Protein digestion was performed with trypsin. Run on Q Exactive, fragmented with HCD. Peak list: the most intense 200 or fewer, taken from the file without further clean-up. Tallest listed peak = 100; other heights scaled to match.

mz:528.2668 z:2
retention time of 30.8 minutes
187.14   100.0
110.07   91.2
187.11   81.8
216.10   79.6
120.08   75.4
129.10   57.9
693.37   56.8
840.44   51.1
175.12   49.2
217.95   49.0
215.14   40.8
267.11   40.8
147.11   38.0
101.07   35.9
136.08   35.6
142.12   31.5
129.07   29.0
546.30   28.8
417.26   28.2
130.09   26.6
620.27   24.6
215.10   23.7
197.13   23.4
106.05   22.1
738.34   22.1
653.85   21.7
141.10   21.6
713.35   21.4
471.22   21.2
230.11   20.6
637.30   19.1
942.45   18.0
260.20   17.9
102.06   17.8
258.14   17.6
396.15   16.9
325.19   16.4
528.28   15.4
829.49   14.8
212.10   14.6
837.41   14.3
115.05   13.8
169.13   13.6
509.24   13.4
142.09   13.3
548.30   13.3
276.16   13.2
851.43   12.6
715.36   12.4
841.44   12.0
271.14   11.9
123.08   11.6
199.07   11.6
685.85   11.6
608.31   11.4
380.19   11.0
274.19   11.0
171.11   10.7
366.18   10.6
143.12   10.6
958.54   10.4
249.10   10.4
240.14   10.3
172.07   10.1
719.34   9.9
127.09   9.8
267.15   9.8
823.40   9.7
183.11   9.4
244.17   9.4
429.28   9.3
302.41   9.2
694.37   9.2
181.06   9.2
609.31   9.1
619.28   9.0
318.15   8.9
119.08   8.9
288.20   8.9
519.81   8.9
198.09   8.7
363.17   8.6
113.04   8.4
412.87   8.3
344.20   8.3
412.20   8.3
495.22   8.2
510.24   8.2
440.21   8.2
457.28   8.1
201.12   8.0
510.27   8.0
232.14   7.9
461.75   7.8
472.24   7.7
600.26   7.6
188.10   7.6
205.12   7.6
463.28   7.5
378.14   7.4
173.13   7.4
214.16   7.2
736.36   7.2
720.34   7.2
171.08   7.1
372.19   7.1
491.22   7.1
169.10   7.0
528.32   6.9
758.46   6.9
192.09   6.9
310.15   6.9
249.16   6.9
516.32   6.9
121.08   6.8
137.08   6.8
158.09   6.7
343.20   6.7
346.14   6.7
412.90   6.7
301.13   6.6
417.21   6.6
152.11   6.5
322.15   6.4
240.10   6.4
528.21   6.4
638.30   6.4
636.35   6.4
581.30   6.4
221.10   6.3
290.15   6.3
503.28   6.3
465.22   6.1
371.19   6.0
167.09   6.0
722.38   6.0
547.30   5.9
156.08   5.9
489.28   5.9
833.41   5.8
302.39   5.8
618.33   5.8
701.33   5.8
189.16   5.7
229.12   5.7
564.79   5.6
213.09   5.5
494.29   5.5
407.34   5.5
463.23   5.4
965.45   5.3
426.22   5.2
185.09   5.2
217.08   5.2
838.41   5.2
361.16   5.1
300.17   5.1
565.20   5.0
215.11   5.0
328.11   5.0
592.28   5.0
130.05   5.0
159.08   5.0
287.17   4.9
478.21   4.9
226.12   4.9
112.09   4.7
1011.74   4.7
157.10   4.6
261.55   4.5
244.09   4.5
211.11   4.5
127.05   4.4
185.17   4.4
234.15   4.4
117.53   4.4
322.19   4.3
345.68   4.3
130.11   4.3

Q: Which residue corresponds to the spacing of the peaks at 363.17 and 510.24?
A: Subtraction gives 147.07, which matches the residue mass of phenylalanine (F) (147.07).

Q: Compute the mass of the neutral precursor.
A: Subtract 1.00728 from the m/z and multiply the result by 2: 1054.519 Da.

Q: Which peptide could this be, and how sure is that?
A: TNFFEK(gg)R 99%

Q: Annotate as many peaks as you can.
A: imm E (102.06), imm R-NH3 (112.09), imm F (120.08), imm F iso1 (121.08), y1-NH3 (158.09), y1 (175.12), a2 (188.10), b2-H2O (198.09), b2-NH3 (199.07), b2 (216.10), b3-NH3 (346.14), b3 (363.17), y2 (417.26), b4 (510.24), y3 (546.30), y3 iso1 (547.30), y4 (693.37), y4 iso1 (694.37), y5-NH3 (823.40), y5 (840.44), y5 iso1 (841.44)

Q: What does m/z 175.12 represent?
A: m/z 175.12 is due to y1, that is, the last residue (R), charge 1+.

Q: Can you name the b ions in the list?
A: b2, b3 and b4.